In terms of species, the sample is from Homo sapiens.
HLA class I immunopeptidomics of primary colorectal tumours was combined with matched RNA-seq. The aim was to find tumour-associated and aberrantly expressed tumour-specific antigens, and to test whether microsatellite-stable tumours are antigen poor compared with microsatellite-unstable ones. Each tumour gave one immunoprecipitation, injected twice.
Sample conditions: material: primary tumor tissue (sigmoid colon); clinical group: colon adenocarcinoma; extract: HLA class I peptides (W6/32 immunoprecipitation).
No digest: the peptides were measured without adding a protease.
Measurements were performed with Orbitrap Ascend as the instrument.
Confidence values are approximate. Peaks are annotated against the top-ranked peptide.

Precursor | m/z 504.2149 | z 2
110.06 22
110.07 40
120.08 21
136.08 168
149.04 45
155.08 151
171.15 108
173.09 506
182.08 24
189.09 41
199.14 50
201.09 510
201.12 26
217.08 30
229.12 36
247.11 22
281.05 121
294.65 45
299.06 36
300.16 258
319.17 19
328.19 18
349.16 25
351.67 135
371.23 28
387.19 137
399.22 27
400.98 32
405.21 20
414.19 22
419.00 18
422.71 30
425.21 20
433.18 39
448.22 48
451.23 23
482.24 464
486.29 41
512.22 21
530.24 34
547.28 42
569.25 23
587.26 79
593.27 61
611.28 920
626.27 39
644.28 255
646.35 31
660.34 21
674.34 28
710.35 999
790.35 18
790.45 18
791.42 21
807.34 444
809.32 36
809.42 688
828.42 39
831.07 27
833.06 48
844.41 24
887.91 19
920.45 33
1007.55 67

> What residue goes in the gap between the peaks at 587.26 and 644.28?
Gap 57.02: glycine (G), residue mass 57.02.

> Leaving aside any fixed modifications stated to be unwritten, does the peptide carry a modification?
No modification to report.

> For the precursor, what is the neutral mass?
1006.415 Da, calculated as (m/z − 1.00728) × 2.

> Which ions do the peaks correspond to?
182.08 y1 +Y; 433.18 y4 +HGG; 530.24 y5 +P; 587.26 y6 +G; 644.28 y7 +G; 807.34 y8 +Y; 201.09 b2 +AE; 173.09 a2; 349.16 internal-GGPH; 110.07 Imm-H; 136.08 Imm-Y

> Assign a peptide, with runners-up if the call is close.
AEYGGPHGGY
Conf.: 0.99
Could also be: nothing close

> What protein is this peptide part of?
Heterogeneous nuclear ribonucleoprotein L (HNRNPL, P14866), residues 315 to 324.